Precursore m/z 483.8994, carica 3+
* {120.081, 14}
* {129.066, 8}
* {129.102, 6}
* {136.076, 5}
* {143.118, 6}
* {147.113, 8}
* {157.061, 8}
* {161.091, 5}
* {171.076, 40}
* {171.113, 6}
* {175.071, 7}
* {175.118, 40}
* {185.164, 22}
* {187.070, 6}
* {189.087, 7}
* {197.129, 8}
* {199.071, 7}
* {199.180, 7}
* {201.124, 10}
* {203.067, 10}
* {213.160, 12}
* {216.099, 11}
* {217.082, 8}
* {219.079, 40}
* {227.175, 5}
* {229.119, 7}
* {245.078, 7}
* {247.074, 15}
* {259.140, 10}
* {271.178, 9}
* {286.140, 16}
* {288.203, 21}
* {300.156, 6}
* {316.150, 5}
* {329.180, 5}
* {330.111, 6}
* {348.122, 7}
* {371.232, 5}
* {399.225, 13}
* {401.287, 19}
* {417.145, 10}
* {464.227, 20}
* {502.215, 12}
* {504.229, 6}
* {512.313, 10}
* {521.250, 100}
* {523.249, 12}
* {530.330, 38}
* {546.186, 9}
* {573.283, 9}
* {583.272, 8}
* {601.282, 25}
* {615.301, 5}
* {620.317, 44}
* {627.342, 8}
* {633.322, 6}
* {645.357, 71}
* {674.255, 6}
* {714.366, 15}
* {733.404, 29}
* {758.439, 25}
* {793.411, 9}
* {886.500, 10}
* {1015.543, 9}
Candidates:
#1 DMTSEQLDEILR: 99%
Modified residues: none
Elemental formula: C59H100N16O24S
Mass error: -3.7 ppm
From protein: Sodium/potassium-transporting ATPase subunit alpha-2 (Atp1a2, Q6PIE5)
Location: 669-680
Neutral mass: 1448.676 Da
Residues whose order the peaks leave open: D1-M2
Explained peaks: y1 175.12, a2 219.08, b2 247.07, y2-17 271.18, y2 288.20, b3-18 330.11, b3 348.12, y3 401.29, b4-18 417.15, y4-18 512.31, y4 530.33, b5-18 546.19, y5-18 627.34, y5 645.36, y6 758.44, y7 886.50, y8 1015.54

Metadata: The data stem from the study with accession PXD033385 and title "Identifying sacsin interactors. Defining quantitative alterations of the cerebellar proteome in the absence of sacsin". Organisms in this study: Homo sapiens and Mus musculus. The sample: strain: C57BL/6; material: cerebellum; genotype: wild type; extract: whole tissue lysate (8 M urea); method: Orbitrap Exploris 480. The proteins were cleaved with trypsin. Ion dissociation was performed by HCD.